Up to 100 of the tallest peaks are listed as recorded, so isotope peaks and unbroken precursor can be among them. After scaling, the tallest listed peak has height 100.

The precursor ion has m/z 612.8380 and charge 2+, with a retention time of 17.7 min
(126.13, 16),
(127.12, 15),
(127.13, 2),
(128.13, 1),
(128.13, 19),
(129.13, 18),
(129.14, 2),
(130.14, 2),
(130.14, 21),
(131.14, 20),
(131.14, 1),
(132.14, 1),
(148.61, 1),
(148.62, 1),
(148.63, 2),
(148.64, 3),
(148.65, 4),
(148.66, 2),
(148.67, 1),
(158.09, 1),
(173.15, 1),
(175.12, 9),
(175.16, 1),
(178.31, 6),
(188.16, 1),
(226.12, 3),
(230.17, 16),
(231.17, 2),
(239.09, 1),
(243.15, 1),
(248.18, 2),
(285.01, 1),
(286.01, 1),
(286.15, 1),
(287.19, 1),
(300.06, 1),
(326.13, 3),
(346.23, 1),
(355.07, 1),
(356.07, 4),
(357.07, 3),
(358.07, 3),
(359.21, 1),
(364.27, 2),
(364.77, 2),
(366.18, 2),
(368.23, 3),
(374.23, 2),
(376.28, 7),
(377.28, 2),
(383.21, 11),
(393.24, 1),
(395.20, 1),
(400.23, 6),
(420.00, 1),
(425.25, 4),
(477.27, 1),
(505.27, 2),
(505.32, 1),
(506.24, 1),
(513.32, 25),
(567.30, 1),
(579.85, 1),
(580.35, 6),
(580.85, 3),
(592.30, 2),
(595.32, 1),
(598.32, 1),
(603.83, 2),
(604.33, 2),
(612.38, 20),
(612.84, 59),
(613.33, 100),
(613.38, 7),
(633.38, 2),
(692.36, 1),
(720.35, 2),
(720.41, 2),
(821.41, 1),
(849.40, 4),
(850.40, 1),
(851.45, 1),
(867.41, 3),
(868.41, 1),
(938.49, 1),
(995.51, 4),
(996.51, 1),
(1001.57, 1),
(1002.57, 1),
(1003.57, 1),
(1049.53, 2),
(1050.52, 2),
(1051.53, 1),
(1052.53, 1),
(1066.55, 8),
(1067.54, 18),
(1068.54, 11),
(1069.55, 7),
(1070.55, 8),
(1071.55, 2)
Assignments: 376.28 is y1 | 505.32 is y2 | 633.38 is y3 | 720.41 is y4 | 851.45 is y5 | 938.49 is y6 | 287.19 is b1 | 374.23 is b2 | 505.27 is b3 | 592.30 is b4 | 720.35 is b5 | 849.40 is b6 | 346.23 is a2 | 477.27 is a3 | 692.36 is a5 | 821.41 is a6 | 603.83 is precursor-H2O++ | 612.84 is precursor++ | 230.17 is tag ion | 126.13 is tag reporter | 127.12 is tag reporter | 127.13 is tag reporter | 128.13 is tag reporter | 128.13 is tag reporter | 129.13 is tag reporter | 129.14 is tag reporter | 130.14 is tag reporter | 130.14 is tag reporter | 131.14 is tag reporter | 131.14 is tag reporter | 132.14 is tag reporter M+1 | 231.17 is tag ion M+1 | 377.28 is y1 M+1 | 604.33 is precursor-H2O++ M+1 | 850.40 is b6 M+1
Candidates:
1. (+229.16)-GSMSQEK(+229.16) 90%
Precursor error: +2.3 ppm
Intensity explained: 42%
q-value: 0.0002
Neutral mass: 1223.661 Da
Residues the ladder does not order: none

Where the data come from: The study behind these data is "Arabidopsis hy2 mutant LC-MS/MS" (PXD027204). Biological source: Arabidopsis thaliana. The peptides come from proteins digested with trypsin. The mass spectrometer used was Orbitrap Fusion Lumos, with HCD as the fragmentation method.